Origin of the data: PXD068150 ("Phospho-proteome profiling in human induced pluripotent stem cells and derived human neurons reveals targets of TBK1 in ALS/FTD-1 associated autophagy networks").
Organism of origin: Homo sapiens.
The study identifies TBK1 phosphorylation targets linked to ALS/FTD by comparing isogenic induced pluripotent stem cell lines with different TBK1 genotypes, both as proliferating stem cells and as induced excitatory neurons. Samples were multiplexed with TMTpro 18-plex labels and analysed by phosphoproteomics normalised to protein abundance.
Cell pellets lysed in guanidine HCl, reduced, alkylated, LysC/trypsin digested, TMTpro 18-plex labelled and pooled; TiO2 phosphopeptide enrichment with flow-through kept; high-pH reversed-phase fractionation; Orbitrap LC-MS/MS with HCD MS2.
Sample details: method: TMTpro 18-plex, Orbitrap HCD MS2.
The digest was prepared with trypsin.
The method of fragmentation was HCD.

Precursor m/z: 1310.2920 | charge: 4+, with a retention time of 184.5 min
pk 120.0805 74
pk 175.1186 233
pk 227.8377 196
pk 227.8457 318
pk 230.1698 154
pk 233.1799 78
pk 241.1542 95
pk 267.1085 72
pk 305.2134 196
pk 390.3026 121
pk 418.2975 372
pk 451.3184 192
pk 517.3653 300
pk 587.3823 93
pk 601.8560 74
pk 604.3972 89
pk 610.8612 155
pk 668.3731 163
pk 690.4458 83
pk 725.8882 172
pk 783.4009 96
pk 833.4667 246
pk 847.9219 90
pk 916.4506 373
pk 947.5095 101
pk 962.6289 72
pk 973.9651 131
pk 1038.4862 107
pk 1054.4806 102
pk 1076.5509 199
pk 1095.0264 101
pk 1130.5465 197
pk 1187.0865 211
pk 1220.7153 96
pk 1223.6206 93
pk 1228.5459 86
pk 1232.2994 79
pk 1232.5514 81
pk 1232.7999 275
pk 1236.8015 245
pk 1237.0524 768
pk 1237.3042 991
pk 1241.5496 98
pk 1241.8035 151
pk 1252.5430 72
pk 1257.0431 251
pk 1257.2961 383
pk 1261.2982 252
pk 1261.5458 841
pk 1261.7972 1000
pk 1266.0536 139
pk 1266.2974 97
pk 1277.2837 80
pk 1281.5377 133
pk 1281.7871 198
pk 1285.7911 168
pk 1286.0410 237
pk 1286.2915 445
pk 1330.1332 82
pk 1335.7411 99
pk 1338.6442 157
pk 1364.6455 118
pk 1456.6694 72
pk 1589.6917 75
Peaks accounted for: 1286.2915 = precursor-H3PO4++++ 2nd isotope; 916.4506 = y12++; 418.2975 = b1; 517.3653 = b2; 833.4667 = b5; 1286.0410 = precursor-H3PO4++++ isotope; 175.1186 = y1; 1187.0865 = y17++; 1076.5509 = b7; 1130.5465 = y16++; 305.2134 = cleaved tag; 725.8882 = y9++; 1285.7911 = precursor-H3PO4++++; 668.3731 = y8++; 1338.6442 = b9; 610.8612 = y7++; 973.9651 = y13++; 390.3026 = a1; 1364.6455 = y21-H3PO4++; 1038.4862 = y14++; 947.5095 = b6; 1095.0264 = y15++; 1335.7411 = y8; 783.4009 = y10++; 1220.7153 = y7; 1223.6206 = b8; 847.9219 = y11++; 604.3972 = b3; 1330.1332 = y20++; 601.8560 = y7-H2O++; 120.0805 = imm F; 962.6289 = y5
Peptide: (tmtpro)-LVSNDNEFDS(ph)DEDEHS(ph)DS(ph)GNDLALEDHEDDDEEELLK(tmtpro)R
How sure: 80%
Measured neutral mass: 5237.139 Da